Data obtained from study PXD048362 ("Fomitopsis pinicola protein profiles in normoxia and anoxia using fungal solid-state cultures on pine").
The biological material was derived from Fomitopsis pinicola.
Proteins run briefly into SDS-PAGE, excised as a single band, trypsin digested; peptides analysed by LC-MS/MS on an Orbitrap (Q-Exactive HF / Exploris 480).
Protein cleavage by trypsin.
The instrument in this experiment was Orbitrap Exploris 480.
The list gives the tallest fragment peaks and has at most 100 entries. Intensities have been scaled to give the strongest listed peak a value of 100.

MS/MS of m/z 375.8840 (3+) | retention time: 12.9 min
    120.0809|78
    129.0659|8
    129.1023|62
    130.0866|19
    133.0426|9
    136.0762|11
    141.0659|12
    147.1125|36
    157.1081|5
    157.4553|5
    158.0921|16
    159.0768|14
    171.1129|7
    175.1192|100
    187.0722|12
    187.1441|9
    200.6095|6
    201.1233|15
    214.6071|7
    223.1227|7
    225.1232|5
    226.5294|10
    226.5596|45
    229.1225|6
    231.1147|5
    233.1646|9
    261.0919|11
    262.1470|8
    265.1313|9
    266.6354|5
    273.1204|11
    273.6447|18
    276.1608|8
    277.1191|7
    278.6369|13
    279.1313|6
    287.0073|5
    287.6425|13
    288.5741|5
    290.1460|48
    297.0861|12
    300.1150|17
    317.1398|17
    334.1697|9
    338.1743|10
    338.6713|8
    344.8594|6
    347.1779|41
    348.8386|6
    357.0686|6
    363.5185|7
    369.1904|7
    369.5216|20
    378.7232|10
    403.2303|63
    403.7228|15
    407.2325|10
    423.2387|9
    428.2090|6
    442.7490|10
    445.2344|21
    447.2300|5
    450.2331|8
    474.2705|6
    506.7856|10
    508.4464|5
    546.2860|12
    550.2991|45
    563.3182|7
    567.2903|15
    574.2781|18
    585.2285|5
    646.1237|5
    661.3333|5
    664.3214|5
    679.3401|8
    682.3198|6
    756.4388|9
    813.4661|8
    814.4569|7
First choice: LGAAGPEQVRK (strong)
Modified residues: none
Monoisotopic mass: 1124.6302 Da
Protein match: TPR-like protein (FOMPIDRAFT_1047733, S8EHH3)
Residues: 207-217
Precursor neutral mass: 1124.630 Da
Order taken from the database: P6-R10
Assigned peaks:
y1-18	129.1023
y1-17	130.0866
y1	147.1125
b2	171.1129
y6^2	378.7232
y7^2	407.2325
y8^2	442.7490
y10^2	506.7856
y6	756.4388
y7	813.4661